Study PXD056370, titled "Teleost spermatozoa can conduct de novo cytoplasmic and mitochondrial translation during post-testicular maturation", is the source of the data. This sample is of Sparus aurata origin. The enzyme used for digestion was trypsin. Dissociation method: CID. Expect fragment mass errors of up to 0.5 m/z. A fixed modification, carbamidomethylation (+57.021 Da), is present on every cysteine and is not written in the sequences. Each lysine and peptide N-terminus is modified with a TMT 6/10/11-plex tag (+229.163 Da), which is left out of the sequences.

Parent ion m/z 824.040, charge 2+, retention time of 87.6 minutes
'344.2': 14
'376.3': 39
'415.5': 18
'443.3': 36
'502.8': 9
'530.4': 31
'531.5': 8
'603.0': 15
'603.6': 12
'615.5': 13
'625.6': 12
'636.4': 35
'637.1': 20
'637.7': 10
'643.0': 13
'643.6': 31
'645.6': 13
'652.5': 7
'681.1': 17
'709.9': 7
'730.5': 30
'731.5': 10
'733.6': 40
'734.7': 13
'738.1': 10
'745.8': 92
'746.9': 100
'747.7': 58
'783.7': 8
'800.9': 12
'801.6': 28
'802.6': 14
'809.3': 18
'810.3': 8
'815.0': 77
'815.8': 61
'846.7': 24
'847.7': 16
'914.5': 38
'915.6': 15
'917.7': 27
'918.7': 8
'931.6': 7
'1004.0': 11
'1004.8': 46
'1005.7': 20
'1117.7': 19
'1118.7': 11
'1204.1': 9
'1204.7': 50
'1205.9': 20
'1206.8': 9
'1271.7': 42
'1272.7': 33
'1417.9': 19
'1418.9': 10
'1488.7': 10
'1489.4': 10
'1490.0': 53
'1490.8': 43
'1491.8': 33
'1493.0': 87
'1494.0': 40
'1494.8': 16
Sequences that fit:
1. GGVSLSALKK (high)
Modifications: only the fixed ones
Formula: C66[13C]12H138N15[15N]3O19
Calculated mass: 1646.0699 Da
Intensity explained: 48%
Order not shown by the fragments: none
Fragment ions: 344.2 is b2+, 376.3 is y1+, 443.3 is b3+, 502.8 is y5++, 530.4 is b4+, 531.5 is b4+ isotope, 603.0 is y7++, 636.4 is b9++, 652.5 is y8++, 681.1 is y9++, 730.5 is b6+, 731.5 is b6+ isotope, 733.6 is y2+, 734.7 is y2+ isotope, 801.6 is b7+, 802.6 is b7+ isotope, 815.0 is precursor-H2O++, 846.7 is y3+, 847.7 is y3+ isotope, 914.5 is b8+, 915.6 is b8+ isotope, 917.7 is y4+, 918.7 is y4+ isotope, 1004.8 is y5+, 1005.7 is y5+ isotope, 1117.7 is y6+, 1118.7 is y6+ isotope, 1204.7 is y7+, 1205.9 is y7+ isotope, 1271.7 is b9+, 1272.7 is b9+ isotope